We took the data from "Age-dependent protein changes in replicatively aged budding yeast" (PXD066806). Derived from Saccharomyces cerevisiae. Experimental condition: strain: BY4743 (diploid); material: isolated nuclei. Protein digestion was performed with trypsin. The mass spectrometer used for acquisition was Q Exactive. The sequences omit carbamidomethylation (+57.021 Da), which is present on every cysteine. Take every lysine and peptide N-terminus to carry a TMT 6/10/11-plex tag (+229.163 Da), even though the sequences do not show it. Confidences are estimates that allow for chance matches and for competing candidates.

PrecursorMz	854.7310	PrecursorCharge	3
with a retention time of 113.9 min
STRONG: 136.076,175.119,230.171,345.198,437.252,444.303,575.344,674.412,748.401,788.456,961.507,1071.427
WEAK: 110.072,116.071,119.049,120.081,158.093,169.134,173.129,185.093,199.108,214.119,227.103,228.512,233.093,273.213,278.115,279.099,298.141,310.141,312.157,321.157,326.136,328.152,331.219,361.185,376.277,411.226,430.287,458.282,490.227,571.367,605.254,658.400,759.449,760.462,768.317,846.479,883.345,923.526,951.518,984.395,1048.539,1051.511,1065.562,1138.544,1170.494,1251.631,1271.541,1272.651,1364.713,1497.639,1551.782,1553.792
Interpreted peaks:
175.119	y1+
361.185	y3+
490.227	y4+
605.254	y5+
768.317	y6+
883.345	y7+
984.395	y8+
1071.427	y9+
1170.494	y10+
1271.541	y11+
1497.639	y13+
331.219	b1+
444.303	b2+
575.344	b3+
674.412	b4+
788.456	b5+
951.518	b6+
1065.562	b7+
158.093	y1-NH3+
1048.539	b7-NH3+
760.462	a5+
923.526	a6+
199.108	internal-PE-CO
214.119	internal-VN
227.103	internal-PE
278.115	internal-NY
279.099	internal-DY
310.141	internal-PET-H2O
328.152	internal-PET
136.076	imm Y
230.171	intact tag
Peptide: TIMVNYNPETVSTDYDEADR (99%)
Precursor mass error: -3.2 ppm; Order taken from the database: P8-E9, A18-D19
Likely co-fragmented peptide: DILSTSDPVDVYR, charge 2, m/z 854.95; its peaks: y3+ 437.252, b2+ 458.282, b3+ 571.367, b4+ 658.400, y6+ 748.401, b5+ 759.449, b6+ 846.479, b7+ 961.507, y9+ 1051.511, y10+ 1138.544, y11+ 1251.631, b10+ 1272.651, y12+ 1364.713